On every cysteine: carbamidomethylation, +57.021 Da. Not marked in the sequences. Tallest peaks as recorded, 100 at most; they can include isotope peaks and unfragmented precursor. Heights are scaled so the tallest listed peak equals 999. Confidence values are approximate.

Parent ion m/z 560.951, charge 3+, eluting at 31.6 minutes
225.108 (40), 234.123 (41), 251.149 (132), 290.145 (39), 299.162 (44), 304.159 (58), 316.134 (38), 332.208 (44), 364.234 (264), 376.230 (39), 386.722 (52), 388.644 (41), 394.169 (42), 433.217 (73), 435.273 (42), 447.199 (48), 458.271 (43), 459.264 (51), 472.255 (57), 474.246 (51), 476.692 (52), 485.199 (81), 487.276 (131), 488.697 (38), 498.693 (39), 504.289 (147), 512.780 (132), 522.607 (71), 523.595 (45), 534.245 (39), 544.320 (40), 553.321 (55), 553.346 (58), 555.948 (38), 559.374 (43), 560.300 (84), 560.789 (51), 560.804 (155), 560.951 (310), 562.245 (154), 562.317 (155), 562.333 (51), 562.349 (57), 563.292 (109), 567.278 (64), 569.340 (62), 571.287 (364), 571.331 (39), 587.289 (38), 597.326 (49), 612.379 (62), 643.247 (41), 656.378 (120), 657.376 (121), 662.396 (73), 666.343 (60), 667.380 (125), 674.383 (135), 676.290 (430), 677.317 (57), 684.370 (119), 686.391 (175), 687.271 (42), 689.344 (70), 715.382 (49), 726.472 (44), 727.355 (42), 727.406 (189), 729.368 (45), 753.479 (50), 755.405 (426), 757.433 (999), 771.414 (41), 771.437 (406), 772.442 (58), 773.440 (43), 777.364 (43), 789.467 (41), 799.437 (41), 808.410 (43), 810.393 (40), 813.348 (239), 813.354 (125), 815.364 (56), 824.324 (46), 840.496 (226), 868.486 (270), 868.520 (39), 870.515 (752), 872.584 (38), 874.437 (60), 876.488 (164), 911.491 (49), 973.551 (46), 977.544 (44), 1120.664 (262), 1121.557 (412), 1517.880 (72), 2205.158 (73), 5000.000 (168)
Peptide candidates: {"DRDLALALHNEEER": 0.99}
Modifications: none | Formula: C69H113N23O26 | Backbone bonds with an ion: 7 of 13 | Precursor neutral mass: 1679.831 Da
What each peak is: 304.159 (y2), 522.607 (y13+++), 560.951 (p+++), 571.287 (b5), 676.290 (y5), 684.370 (b6), 689.344 (b12++), 727.406 (a7), 755.405 (b7), 813.348 (y6), 840.496 (a8), 868.486 (b8)

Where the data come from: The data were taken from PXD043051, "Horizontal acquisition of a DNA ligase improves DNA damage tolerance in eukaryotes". Source species: Adineta vaga. Protease used: trypsin. The spectra were recorded on timsTOF Pro.